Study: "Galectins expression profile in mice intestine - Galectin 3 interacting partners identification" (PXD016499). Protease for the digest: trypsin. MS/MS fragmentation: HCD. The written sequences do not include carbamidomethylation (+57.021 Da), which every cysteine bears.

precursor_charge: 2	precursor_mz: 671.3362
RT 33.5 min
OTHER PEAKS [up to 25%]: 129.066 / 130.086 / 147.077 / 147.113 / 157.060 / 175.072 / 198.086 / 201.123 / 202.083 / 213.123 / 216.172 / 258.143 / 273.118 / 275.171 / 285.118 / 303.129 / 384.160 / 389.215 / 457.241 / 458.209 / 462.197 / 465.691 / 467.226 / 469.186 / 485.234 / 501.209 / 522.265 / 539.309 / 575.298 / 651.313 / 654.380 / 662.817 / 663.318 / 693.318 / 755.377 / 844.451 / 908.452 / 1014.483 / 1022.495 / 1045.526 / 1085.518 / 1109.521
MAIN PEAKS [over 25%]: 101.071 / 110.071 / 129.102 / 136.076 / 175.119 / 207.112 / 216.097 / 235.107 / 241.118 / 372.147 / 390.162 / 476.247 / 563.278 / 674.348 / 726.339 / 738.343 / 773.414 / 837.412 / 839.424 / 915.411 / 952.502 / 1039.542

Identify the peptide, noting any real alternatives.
{"SSQSLLYSSNQK": "99%"}

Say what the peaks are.
101.071 imm. Q
129.102 y1-H2O
130.086 y1-NH3
136.076 imm. Y
147.077 a2
147.113 y1
157.060 b2-H2O
175.072 b2
198.086 SQ-H2O internal
201.123 SL internal
202.083 SN internal
216.097 SQ internal
258.143 y2-NH3
275.171 y2
285.118 b3-H2O
303.129 b3
372.147 b4-H2O
389.215 y3
390.162 b4
476.247 y4
485.234 b5-H2O
563.278 y5
575.298 y10-H2O^2
662.817 precursor-NH3^2
663.318 precursor-NH3^2 13C
726.339 y6
839.424 y7
952.502 y8
1039.542 y9
Probably co-isolated: YASNAVSESM[Oxidation]IR/2 at m/z 672.32, with y1 175.119, b2 235.107, y5 651.313, b7 693.318, y6 738.343, y7 837.412, y8 908.452, y9 1022.495, y10 1109.521